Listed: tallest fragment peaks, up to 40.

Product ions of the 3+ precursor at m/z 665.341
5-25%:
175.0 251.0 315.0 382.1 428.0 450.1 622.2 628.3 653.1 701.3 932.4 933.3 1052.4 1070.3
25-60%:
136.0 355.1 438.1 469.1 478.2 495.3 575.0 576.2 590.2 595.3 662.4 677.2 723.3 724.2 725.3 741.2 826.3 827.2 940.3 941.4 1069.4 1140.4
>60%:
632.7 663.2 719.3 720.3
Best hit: LANTLVELAENYGQTTEK (prob. 90%)
Calculated monoisotopic mass: 1993.0004 Da
Backbone bonds with an ion: 8 of 17
Protein: Cyclic nucleotide-binding protein (Tery_1037, Q117B5)
Location: 151-168
Neutral mass: 1993.001 Da
Order not shown by the fragments: A2-L5, V6-L8, G13-Q14, T15-K18
Assigned peaks: y6 at 663.2, y7 at 826.3, y4 at 478.2, Y immonium at 136.0, y17^2 at 941.4, y8 at 940.3, b6-NH3 at 595.3, y7 13C at 827.2, y13^2 at 741.2, b7-H2O at 723.3, y9 at 1069.4, y10 at 1140.4, y17-NH3^2 or y17-H2O^2 at 932.4, y9-NH3 at 1052.4, y9 13C at 1070.3, b4-H2O at 382.1

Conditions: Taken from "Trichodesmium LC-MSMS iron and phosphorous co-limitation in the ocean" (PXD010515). The material is from Trichodesmium erythraeum IMS101. Recorded for this sample: strain: IMS101. Peptides were generated by digestion with trypsin. MS instrument: Orbitrap Fusion. Fragment masses are of low resolution, good to about 0.5 m/z.